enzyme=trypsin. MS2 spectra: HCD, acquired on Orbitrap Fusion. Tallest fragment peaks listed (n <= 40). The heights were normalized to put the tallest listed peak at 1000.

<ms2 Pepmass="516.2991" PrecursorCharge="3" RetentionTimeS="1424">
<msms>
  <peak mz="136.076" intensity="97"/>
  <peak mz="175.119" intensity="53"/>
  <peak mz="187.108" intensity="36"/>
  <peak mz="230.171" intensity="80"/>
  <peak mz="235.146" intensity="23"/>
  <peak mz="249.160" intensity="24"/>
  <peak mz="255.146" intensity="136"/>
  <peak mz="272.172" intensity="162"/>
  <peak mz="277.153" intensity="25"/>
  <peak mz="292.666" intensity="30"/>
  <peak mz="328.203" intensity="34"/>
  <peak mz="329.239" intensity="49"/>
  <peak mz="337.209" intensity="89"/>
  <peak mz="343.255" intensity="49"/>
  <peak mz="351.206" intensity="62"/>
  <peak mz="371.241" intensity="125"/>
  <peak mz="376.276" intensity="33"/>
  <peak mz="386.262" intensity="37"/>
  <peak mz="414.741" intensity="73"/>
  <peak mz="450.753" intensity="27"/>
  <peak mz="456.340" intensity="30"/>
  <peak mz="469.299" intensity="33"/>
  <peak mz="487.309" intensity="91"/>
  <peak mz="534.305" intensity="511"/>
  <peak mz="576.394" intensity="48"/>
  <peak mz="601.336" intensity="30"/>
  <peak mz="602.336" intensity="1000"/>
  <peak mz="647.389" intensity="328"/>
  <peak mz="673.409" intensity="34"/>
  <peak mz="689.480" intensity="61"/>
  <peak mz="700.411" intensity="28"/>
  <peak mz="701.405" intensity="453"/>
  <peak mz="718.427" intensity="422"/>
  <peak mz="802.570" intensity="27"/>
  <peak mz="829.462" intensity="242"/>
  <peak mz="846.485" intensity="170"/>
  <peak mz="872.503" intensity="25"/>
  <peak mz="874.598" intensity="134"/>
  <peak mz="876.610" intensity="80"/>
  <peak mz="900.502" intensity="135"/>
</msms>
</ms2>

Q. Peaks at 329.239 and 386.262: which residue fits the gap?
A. That is a gap of 57.023, so it matches glycine (G) (residue mass 57.021).

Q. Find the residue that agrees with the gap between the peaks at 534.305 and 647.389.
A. The gap amounts to 113.084; the matching residue is leucine or isoleucine (L/I) at residue mass 113.084.

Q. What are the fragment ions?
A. [(602.34, "b4"), (534.31, "y4"), (701.41, "b5"), (718.43, "y6"), (647.39, "y5"), (829.46, "b6"), (846.49, "y7"), (272.17, "y2"), (255.15, "y2-NH3"), (900.50, "b7"), (371.24, "y3"), (136.08, "immonium Y"), (487.31, "b3"), (230.17, "cleaved tag"), (351.21, "y6-NH3 2+"), (175.12, "y1"), (329.24, "b1"), (386.26, "b2"), (673.41, "a5"), (469.30, "b3-H2O"), (277.15, "LY internal"), (872.50, "a7"), (249.16, "LY-CO internal")]

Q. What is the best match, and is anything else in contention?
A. [+229.1629]-VGTN[+0.9840]VQALYVPR [confident, 99%]

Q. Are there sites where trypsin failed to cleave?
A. Missed sites: 0.

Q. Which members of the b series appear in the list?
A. b1, b2, b3, b4, b5, b6 and b7.

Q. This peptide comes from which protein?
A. Uncharacterized protein (CHLRE_09g392867v5, A0A2K3DCH9), residues 2711 to 2722; it is shared, with other genes numbering 1.